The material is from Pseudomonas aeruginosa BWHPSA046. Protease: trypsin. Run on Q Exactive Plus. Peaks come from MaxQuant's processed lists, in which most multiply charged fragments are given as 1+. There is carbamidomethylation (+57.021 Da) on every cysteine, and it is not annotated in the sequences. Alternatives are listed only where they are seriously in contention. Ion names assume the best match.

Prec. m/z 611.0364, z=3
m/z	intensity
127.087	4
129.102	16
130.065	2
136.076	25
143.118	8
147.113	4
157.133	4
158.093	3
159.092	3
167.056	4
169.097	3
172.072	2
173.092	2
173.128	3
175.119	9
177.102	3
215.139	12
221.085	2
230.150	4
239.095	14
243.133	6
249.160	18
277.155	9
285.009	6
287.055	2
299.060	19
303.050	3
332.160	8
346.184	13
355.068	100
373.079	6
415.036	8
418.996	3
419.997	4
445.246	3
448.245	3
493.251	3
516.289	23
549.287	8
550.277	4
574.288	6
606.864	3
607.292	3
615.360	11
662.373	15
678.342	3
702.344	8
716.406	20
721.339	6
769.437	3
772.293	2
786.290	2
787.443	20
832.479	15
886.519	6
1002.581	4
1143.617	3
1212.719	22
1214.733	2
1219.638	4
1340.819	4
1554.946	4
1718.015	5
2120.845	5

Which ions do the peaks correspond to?
mz,ion
147.113,y1 +K
448.245,y4 +TAE
549.287,y5 +T
662.373,y6 +L
832.479,y8 +GI
1002.581,y10 +GI
1212.719,y12 +PL
606.864,y12++
1340.819,y13 +K
1554.946,y15 +LT
1718.015,y16 +Y
277.155,b2 +LY
129.102,y1-H2O
249.160,a2
136.076,immonium Y

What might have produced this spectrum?
LYLTKPLGIGILTTAEK, 99%

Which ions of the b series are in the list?
b2.

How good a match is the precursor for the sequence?
Taking 611.0362 as the calculated m/z, the error equals +0.4 ppm.

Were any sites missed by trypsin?
No, none.